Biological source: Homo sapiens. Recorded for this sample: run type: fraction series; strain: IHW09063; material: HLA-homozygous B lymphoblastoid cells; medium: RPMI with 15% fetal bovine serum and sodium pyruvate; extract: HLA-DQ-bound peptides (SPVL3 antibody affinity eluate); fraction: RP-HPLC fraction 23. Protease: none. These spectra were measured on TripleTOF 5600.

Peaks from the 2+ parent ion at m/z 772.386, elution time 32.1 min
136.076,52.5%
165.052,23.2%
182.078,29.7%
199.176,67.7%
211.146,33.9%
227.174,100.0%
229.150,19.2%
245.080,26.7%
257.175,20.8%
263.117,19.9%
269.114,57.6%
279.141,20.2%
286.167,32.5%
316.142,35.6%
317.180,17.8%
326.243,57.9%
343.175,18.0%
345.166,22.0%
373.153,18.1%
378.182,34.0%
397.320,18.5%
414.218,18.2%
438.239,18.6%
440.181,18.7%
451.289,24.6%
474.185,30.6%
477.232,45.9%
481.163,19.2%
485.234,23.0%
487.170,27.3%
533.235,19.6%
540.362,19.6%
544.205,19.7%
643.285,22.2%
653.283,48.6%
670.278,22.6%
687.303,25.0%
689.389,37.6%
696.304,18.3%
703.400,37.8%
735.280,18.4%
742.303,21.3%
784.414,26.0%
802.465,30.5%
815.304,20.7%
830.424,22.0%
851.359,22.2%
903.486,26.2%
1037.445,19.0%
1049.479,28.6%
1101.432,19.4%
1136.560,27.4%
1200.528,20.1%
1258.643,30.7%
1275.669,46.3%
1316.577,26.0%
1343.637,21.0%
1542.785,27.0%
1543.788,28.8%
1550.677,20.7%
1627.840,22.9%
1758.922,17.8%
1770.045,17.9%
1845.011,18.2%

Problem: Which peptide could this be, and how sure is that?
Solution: IIVVYDVTDQESY - 99%

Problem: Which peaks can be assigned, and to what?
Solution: 182.078 [y1], 269.114 [y2], 742.303 [y6], 227.174 [b2], 326.243 [b3], 703.400 [b6], 802.465 [b7], 903.486 [b8], 1275.669 [b11], 1101.432 [y9-18], 1200.528 [y10-18], 1258.643 [b11-17], 199.176 [a2], 474.185 [TDQE internal], 477.232 [VVYD internal], 136.076 [Y immonium]

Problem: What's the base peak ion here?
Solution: m/z 227.174, ion b2, the first 2 residues (II), charge 1+.

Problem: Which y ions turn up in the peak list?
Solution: y1, y2 and y6.

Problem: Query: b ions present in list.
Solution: b2, b3, b6, b7, b8 and b11.